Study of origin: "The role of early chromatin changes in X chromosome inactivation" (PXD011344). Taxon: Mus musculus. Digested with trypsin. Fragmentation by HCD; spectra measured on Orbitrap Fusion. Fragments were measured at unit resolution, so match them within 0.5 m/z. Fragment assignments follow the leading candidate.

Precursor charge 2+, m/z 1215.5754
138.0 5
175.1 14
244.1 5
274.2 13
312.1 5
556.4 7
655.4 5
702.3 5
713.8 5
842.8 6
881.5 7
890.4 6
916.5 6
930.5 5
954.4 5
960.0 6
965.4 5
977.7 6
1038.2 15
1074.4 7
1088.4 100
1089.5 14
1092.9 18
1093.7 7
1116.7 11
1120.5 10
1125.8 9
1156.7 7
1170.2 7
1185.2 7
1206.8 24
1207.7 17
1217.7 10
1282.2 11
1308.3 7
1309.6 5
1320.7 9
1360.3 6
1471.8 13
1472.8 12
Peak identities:
  175.1 y1
  274.2 y2
  1156.7 y9
  1471.8 y12
  702.3 b6
  1088.4 b9
  556.4 b5-NH3
  1206.8 precursor-H2O^2+
  1089.5 b9 isotope
  1472.8 y12 isotope
Proposed sequence: SAEREEQEESVYNLYISEVR
Confidence in the match: 0.90
Not ruled out: none found
PTMs: none; Molecular formula: C103H160N28O40; Precursor error: +0.7 ppm; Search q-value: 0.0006; Source protein: Dystonin (Dst, Q91ZU6); Residues: 1053-1072; Residues the ladder does not order: S1-E6, Q7-E8, S10-V11, Y12-E18